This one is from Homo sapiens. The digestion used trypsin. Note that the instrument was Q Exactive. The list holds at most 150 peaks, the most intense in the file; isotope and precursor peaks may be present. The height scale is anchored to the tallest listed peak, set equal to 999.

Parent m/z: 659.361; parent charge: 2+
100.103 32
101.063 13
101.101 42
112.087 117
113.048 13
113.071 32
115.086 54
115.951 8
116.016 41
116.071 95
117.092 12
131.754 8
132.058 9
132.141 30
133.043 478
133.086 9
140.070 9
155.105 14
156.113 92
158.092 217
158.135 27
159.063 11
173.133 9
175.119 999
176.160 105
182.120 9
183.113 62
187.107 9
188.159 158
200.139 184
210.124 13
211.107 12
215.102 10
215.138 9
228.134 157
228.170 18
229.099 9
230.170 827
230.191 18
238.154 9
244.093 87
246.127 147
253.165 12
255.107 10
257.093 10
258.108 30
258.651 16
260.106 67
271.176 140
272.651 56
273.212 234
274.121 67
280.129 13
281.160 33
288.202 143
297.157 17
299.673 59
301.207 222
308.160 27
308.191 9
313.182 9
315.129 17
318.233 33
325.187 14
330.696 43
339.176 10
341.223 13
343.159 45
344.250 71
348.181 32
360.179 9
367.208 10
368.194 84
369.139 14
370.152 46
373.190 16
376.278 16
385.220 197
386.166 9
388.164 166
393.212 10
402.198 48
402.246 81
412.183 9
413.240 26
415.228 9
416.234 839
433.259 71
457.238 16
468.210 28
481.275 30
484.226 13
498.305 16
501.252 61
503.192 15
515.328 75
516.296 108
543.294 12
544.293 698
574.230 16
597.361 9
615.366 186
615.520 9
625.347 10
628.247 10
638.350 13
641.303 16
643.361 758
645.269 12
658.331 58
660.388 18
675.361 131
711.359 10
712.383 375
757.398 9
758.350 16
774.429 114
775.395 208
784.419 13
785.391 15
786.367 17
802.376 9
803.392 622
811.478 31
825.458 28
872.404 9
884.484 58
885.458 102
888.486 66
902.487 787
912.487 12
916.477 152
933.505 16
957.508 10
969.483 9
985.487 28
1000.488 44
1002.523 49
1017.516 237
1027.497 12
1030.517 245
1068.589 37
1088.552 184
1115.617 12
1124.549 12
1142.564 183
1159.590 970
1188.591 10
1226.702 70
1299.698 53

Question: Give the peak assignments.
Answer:
175.12 → y1 +R
288.20 → y2 +L
402.25 → y3 +N
515.33 → y4 +I
675.36 → y5 +C[Carbamidomethyl]
774.43 → y6 +V
902.49 → y7 +Q
1017.52 → y8 +D
301.21 → b1 +[TMT6plex]-A
416.23 → b2 +D
544.29 → b3 +Q
643.36 → b4 +V
803.39 → b5 +C[Carbamidomethyl]
916.48 → b6 +I
1030.52 → b7 +N
158.09 → y1-17
271.18 → y2-17
385.22 → y3-17
498.31 → y4-17
757.40 → y6-17
885.46 → y7-17
1000.49 → y8-17
625.35 → b4-18
786.37 → b5-17
273.21 → a1
516.30 → a3
615.37 → a4
775.40 → a5
888.49 → a6
1002.52 → a7
200.14 → int QV-28
228.13 → int QV
244.09 → int DQ
246.13 → int C[Carbamidomethyl]I-28
260.11 → int VC[Carbamidomethyl]
274.12 → int C[Carbamidomethyl]I
343.16 → int DQV
373.19 → int VC[Carbamidomethyl]I
388.16 → int QVC[Carbamidomethyl]
501.25 → int QVC[Carbamidomethyl]I
503.19 → int DQVC[Carbamidomethyl]
112.09 → imm. R-17
133.04 → imm. C(cam)
230.17 → whole tag

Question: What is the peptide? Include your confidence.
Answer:
* [TMT6plex]-ADQVC[Carbamidomethyl]INLR (almost certain)